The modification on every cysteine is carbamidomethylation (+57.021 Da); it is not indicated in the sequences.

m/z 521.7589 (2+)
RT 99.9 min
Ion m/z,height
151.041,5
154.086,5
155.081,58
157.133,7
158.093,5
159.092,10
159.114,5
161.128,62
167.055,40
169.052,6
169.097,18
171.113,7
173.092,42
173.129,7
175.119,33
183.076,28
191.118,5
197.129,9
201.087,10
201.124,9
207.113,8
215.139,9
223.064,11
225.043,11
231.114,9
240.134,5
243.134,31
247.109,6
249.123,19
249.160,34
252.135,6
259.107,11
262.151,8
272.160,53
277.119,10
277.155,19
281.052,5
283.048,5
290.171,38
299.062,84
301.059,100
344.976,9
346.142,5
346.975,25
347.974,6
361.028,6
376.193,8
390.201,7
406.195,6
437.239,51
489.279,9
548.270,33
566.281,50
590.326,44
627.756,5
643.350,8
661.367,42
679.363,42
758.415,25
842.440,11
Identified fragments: 290.171 [y2 +E[Methyl]K] | 437.239 [y3 +F] | 566.281 [y4 +E] | 679.363 [y5 +L] | 201.087 [b2 +EA] | 272.160 [y2-H2O] | 548.270 [y4-H2O] | 183.076 [b2-H2O] | 346.142 [b3-H2O] | 173.092 [a2] | 390.201 [int. LEF] | 406.195 [int. YLE]
Possible sequences:
1) EAYLEFE[Methyl]K (0.60)
2) EAYLEFEK[Methyl] (0.30)
From protein: PH and SEC7 domain-containing protein 1 (Psd, Q5DTT2) | Organism: Mus musculus

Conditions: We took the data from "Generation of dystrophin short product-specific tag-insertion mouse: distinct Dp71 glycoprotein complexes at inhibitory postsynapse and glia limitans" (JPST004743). The biological material was derived from Mus musculus. Cleaved with trypsin. The measurements used Q Exactive as the mass spectrometer and HCD for fragmentation.